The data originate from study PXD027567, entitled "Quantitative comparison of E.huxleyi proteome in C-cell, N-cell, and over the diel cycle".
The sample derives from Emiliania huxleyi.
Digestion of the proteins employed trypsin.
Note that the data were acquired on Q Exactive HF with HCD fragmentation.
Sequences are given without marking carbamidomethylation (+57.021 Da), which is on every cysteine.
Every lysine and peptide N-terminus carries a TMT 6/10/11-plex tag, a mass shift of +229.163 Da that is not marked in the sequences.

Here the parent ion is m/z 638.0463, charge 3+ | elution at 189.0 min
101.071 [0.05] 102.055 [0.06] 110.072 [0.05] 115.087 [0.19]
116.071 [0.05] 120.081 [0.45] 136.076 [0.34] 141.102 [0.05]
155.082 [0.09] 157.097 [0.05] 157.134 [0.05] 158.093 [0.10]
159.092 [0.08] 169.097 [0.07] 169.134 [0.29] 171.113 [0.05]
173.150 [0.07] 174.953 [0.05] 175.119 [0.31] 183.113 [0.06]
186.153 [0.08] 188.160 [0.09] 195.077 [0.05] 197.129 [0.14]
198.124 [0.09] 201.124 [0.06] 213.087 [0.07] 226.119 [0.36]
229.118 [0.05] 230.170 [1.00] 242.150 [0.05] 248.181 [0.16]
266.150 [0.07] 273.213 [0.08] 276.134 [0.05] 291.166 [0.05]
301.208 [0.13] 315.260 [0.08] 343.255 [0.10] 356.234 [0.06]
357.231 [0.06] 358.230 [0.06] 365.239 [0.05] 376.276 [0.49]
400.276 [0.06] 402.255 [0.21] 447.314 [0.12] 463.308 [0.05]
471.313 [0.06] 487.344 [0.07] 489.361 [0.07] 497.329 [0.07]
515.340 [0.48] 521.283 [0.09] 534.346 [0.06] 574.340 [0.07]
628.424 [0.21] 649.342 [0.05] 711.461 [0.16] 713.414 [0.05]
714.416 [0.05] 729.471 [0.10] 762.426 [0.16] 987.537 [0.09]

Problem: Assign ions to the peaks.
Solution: 175.119 [y1]; 521.283 [y4]; 649.342 [y5]; 762.426 [y6]; 987.537 [y8]; 301.208 [b1]; 402.255 [b2]; 515.340 [b3]; 628.424 [b4]; 729.471 [b5]; 158.093 [y1-NH3]; 497.329 [b3-H2O]; 711.461 [b5-H2O]; 273.213 [a1]; 487.344 [a3]; 101.071 [imm(Q)]; 120.081 [imm(F)]; 230.170 [tag ion]

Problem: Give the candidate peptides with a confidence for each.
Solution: ATLITPVPQLQFQAR
Reliability: firm
Not ruled out: none found

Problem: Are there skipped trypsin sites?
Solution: No missed cleavages.

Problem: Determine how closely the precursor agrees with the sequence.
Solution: +1.4 ppm, based on a calculated m/z of 638.0454.

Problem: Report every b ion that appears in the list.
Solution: b1, b2, b3, b4 and b5.

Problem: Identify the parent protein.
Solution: EF-hand domain-containing protein (EMIHUDRAFT_464402, R1C0G8), residues 22 to 36; the same sequence is also encoded elsewhere (other genes: 1).